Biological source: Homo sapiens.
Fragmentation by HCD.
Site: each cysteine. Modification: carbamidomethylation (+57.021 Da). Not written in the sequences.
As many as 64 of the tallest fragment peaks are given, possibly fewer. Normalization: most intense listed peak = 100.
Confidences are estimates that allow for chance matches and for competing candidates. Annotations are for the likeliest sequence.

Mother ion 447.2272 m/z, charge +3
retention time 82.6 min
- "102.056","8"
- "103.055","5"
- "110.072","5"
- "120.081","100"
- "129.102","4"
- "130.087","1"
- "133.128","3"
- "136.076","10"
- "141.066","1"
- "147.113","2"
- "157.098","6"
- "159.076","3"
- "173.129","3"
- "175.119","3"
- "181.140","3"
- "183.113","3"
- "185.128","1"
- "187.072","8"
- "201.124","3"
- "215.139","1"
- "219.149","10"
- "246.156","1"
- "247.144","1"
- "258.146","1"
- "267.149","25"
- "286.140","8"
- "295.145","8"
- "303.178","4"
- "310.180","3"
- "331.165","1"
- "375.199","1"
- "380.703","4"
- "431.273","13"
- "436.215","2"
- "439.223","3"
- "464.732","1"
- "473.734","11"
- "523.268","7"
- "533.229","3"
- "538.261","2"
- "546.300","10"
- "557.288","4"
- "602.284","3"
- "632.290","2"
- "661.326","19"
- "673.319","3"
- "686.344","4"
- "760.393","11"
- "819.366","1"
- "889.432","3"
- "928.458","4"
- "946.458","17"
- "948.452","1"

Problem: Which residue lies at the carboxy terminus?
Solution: Residue: lysine (K).

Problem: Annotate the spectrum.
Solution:
147.11 y1 +K
431.27 y4 +GAR
546.30 y5 +D
661.33 y6 +D
331.17 y6++
760.39 y7 +V
380.70 y7++
889.43 y8 +E
946.46 y9 +G
473.73 y9++
523.27 y10++ +V
295.15 b2 +FF
129.10 y1-H2O
130.09 y1-NH3
436.22 y8-H2O++
464.73 y9-H2O++
267.15 a2
157.10 VG internal
159.08 GE-CO internal
187.07 GE internal
219.15 FV-CO internal
247.14 FV internal
286.14 VGE internal
102.06 E immonium
120.08 F immonium

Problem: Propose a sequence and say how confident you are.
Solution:
- FFVGEVDDGARK, 99%

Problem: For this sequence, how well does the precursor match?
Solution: theoretical_mz=447.2262; error=+2.2 ppm.

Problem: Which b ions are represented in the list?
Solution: b2.

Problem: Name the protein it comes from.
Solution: Methionine aminopeptidase 1 (METAP1, P53582), residues 236 to 247.

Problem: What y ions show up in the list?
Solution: y1, y4, y5, y6, y7, y8, y9 and y10.